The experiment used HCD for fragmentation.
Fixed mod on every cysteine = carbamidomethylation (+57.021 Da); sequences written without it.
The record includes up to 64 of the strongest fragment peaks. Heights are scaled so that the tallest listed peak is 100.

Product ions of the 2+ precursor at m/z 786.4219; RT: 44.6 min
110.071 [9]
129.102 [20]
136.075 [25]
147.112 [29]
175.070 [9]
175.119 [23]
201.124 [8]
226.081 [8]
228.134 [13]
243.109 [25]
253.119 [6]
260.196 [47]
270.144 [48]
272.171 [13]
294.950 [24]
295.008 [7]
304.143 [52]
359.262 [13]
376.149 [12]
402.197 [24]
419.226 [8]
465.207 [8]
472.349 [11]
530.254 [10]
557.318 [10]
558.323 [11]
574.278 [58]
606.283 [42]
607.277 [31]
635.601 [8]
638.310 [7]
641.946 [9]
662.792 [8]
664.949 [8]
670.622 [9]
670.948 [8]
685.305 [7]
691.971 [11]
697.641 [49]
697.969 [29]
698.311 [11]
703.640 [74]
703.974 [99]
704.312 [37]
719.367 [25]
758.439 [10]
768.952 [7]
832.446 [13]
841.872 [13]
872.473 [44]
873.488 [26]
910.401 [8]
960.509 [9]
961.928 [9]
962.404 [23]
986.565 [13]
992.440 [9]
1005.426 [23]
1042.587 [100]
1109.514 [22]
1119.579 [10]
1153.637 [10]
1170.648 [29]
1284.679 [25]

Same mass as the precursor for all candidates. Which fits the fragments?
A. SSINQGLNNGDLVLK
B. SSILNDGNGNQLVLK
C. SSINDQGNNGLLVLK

The answer is A.

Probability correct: 99%
Interpreted peaks:
y1 147.112
y2 260.196
y3 359.262
y4 472.349
y7 758.439
y8 872.473
y10 1042.587
y11 1170.648
y12 1284.679
b2 175.070
b4 402.197
b5 530.254
y1-H2O 129.102
y11-NH3 1153.637
b3-H2O 270.144